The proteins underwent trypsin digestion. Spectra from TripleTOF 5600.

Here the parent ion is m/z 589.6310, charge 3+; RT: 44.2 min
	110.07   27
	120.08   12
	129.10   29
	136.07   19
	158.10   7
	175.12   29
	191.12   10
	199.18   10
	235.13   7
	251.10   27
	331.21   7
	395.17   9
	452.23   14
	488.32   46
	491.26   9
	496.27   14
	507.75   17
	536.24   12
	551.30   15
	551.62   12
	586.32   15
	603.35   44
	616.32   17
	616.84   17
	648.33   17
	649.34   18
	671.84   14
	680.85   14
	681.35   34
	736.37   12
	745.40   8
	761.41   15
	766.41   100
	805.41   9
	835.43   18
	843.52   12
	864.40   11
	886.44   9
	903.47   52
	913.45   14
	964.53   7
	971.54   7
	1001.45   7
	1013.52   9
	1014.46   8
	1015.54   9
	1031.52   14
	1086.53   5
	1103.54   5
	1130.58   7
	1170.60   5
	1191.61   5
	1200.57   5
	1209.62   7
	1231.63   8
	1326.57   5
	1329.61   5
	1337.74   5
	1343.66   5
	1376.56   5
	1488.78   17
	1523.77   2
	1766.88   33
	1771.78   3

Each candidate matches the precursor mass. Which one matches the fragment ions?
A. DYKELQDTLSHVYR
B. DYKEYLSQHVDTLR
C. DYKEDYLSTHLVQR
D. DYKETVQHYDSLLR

D, i.e. DYKETVQHYDSLLR. Matched b and y ions: 6 for A, 7 for B, 6 for C and 14 for D.

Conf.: 99%
Fragment ions:
110.07	H immonium
136.07	Y immonium
175.12	y1
251.10	a2
452.23	y7++
488.32	y4
507.75	y8-NH3++
536.24	b4
586.32	y5-NH3
603.35	y5
616.32	y10++
671.84	y11-H2O++
680.85	y11++
736.37	y12-NH3++
766.41	y6
864.40	b7
886.44	y7-NH3
903.47	y7
1013.52	y8-H2O
1031.52	y8
1130.58	y9
1231.63	y10
1343.66	y11-NH3
1488.78	y12